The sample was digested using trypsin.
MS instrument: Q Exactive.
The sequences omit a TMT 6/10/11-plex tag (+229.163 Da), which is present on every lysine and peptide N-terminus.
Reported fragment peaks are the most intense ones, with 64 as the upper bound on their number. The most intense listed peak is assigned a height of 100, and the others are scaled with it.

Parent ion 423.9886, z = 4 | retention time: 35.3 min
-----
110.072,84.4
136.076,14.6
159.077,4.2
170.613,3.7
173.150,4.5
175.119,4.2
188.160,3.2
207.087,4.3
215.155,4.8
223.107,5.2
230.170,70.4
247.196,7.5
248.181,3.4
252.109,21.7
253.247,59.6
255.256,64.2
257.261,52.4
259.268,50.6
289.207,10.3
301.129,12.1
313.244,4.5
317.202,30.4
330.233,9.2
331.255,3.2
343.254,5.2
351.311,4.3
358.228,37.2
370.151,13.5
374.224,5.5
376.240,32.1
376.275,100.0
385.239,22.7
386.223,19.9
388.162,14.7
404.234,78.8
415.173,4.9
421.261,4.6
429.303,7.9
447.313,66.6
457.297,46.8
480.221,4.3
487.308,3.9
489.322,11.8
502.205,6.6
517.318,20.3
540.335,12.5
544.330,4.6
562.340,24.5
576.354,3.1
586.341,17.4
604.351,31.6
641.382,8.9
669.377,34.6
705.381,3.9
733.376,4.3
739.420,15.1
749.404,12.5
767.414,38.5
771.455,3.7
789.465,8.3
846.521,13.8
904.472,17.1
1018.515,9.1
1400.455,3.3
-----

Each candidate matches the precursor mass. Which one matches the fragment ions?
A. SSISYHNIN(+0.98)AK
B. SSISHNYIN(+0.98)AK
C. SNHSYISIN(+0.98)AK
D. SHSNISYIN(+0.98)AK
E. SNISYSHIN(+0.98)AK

A, sequence SSISYHNIN(+0.98)AK. b and y ion matches: 11 for A, 8 for B, 5 for C, 5 for D and 6 for E.

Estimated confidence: 0.99
Identified fragments: 110.072 immonium H; 136.076 immonium Y; 230.170 intact tag; 252.109 internal-HN; 289.207 a1; 301.129 internal-YH; 317.202 b1; 370.151 internal-SYH-H2O; 376.240 a2; 376.275 y1; 386.223 b2-H2O; 388.162 internal-SYH; 404.234 b2; 415.173 internal-YHN; 429.303 y2-H2O; 447.313 y2; 480.221 internal-HNIN(+0.98); 489.322 a3; 502.205 internal-SYHN; 517.318 b3; 544.330 y3-H2O; 562.340 y3; 576.354 a4; 586.341 b4-H2O; 604.351 b4; 739.420 a5; 749.404 b5-H2O; 767.414 b5; 789.465 y5; 904.472 b6; 1018.515 b7